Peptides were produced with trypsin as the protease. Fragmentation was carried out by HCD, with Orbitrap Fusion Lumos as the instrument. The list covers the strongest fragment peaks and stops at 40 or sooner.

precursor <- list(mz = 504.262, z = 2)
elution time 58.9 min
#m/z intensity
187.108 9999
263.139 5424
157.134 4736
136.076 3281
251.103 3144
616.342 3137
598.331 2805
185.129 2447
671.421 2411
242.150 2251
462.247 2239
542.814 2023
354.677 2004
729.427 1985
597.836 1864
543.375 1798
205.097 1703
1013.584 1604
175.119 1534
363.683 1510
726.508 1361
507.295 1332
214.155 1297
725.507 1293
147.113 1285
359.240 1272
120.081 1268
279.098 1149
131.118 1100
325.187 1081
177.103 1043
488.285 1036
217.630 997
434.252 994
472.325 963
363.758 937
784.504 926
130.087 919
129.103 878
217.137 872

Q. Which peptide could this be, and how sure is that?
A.
- DYIQELAR, 0.99

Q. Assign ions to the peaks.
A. 175.12 = y1; 359.24 = y3; 488.29 = y4; 616.34 = y5; 729.43 = y6; 279.10 = b2; 598.33 = y5-18; 251.10 = a2; 136.08 = immonium Y

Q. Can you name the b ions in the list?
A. b2.

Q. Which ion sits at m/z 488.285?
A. Assignment for m/z 488.285: y4, i.e. the last 4 residues (ELAR), charge 1+.

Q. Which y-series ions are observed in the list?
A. y1, y3, y4, y5 and y6.

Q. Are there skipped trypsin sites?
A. Zero missed sites.